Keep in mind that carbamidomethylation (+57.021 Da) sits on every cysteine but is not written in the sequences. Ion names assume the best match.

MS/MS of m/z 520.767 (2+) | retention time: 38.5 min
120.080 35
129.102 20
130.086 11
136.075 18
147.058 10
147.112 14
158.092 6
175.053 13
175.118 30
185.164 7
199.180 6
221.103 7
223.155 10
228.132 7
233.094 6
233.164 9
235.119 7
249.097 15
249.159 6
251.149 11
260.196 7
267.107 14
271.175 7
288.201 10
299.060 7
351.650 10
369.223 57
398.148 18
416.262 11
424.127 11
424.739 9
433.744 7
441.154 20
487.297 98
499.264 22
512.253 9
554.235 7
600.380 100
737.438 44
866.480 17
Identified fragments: 175.12 = y1, 288.20 = y2, 416.26 = y3, 487.30 = y4, 600.38 = y5, 737.44 = y6, 369.22 = y6 2+, 866.48 = y7, 433.74 = y7 2+, 175.05 = b1, 441.15 = b3, 554.24 = b4, 158.09 = y1-NH3, 271.18 = y2-NH3, 424.74 = y7-H2O 2+, 147.06 = a1, 512.25 = p-NH3 2+, 223.16 = internal HL-CO, 249.10 = internal EH-H2O, 251.15 = internal HL, 267.11 = internal EH
Candidate: [Carbamyl]-MEHLAQLR
Reliability: secure, 99%
PTMs: carbamylation on the N-terminus | Matched intensity: 69% | Backbone bonds with an ion: 7 of 7 | Observed mass: 1039.519 Da | Order not fixed by the main ion series: none

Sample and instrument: The specimen is from Homo sapiens. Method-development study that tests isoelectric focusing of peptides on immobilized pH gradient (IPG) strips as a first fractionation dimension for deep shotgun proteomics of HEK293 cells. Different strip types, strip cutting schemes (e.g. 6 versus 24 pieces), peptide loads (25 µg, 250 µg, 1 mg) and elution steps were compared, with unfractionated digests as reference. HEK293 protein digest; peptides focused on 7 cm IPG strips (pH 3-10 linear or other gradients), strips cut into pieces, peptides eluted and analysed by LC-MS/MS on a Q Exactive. Conditions of this sample: run type: fraction series; strain: HEK293; material: cells; dose: 1 mg peptide; fraction: 03. Proteolysis was carried out with trypsin. Fragment ions were generated by HCD.